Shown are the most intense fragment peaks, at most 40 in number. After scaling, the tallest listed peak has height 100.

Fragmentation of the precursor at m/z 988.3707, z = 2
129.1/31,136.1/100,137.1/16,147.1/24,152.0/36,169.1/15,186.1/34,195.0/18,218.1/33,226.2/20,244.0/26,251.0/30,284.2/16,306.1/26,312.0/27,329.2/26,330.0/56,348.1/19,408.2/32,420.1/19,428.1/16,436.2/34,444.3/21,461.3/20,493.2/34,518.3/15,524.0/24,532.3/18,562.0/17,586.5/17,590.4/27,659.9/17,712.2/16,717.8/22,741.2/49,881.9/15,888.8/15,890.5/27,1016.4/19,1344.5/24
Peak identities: 147.1 [y1], 218.1 [y2], 461.3 [y4], 590.4 [y5], 186.1 [b2], 436.2 [b4], 493.2 [b5], 129.1 [y1-18], 329.2 [y3-18], 1016.4 [y9-18], 169.1 [b2-17], 408.2 [a4], 444.3 [y4-17 or y8-18^2+]
Ranking:
#1 GQLHGS(ph)S(ph)DESEVENEAK (50%)
#2 GQLHGS(ph)SDES(ph)EVENEAK (30%)
#3 GQLHGSS(ph)DES(ph)EVENEAK (15%)
The site of the modification is ambiguous.
Protein: U3 small nucleolar RNA-associated protein 18 homolog (Utp18, Q5SSI6)

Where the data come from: Sample organism: Mus musculus. The instrument in this experiment was Orbitrap Fusion Lumos. Fragment masses are of low resolution, good to about 0.5 m/z.